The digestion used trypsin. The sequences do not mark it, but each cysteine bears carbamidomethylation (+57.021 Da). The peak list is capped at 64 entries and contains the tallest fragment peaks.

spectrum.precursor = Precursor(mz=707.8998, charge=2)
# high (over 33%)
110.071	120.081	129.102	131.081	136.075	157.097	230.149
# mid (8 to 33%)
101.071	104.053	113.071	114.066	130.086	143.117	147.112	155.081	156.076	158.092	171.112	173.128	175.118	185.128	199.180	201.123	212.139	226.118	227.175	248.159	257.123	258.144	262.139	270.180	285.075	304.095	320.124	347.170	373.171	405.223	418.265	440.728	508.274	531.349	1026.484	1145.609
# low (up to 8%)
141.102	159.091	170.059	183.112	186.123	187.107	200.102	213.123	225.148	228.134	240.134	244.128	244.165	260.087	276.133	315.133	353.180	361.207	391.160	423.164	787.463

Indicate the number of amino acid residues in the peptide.
Residue count: 13.

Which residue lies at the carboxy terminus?
The residue is lysine (K).

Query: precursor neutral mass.
1413.785 Da, obtained as 2 × (m/z − 1.00728).

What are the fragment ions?
| m/z | ion |
|---|---|
| 147.112 | y1 |
| 248.159 | y2 |
| 418.265 | y4 |
| 531.349 | y5 |
| 787.463 | y7 |
| 1145.609 | y11 |
| 157.097 | b1 |
| 270.180 | b2 |
| 130.086 | y1-NH3 |
| 230.149 | y2-H2O |
| 129.102 | a1 |
| 240.134 | internal-LGS-H2O |
| 258.144 | internal-LGS |
| 260.087 | internal-GSD |
| 373.171 | internal-LGSD |
| 101.071 | immonium Q |

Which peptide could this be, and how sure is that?
* [+43.0058]-ILGSDVQQIAVTK - fairly high, 90%

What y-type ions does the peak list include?
y1, y2, y4, y5, y7 and y11.

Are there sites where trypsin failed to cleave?
Count: 0.

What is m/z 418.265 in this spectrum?
mz=418.265; ion=y4; description=the last 4 residues (AVTK), charge 1+